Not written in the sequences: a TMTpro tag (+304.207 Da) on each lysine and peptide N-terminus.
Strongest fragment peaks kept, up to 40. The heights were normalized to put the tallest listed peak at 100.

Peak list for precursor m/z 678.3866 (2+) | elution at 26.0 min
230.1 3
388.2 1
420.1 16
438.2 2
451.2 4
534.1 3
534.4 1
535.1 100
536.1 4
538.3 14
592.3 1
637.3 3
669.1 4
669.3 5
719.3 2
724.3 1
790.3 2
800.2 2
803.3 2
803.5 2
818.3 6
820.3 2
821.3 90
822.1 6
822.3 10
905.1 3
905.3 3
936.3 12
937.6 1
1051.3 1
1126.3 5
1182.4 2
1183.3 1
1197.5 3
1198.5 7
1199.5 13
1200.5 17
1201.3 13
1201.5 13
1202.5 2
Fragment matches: b1 = 420.1; y1 = 451.2; b2 = 535.1; b2 isotope = 536.1; y2 = 538.3; y3 = 637.3; prec-H2O²⁺ = 669.3; b4 = 719.3; b5 = 818.3; y5 = 821.3; y5 isotope = 822.1; b6 = 905.3; y6 = 936.3
Best candidate: DDPSVSK, 99%
PTMs: only the fixed ones; Formula: C46[13C]14H100N10[15N]4O20; Mass error: -0.2 ppm; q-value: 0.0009; Protein: Immunoglobulin G-binding protein A (spa, P38507); Residues: 305-311; Species: Staphylococcus aureus; Neutral mass: 1354.759 Da; Order not fixed by the main ion series: P3-S4

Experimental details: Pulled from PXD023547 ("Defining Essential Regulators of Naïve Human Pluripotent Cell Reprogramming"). This one is from Homo sapiens. The sample: material: pluripotent stem cell chromatin; extract: anti-PCGF3+5 chromatin immunoprecipitation (RIME). Protein digestion was performed with trypsin. The instrument in this experiment was Orbitrap Fusion Lumos; ions were fragmented by CID. The fragment scans are low resolution (about ±0.5 m/z).